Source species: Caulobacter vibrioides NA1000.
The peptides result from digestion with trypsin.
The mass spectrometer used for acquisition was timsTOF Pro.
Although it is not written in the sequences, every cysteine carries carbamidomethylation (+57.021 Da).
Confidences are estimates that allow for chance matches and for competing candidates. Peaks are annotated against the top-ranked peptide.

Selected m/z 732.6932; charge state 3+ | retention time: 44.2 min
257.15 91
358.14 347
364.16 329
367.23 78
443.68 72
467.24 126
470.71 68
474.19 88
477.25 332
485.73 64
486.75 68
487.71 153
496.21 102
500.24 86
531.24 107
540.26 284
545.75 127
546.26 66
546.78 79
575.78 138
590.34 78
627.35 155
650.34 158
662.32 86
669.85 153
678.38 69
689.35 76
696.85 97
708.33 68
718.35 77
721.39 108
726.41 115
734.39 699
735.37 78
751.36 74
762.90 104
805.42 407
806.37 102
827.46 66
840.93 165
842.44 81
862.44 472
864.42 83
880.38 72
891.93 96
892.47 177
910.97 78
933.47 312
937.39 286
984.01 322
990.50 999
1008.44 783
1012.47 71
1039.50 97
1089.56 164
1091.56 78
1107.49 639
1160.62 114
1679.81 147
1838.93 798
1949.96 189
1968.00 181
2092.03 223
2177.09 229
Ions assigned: none
Candidate: no confident match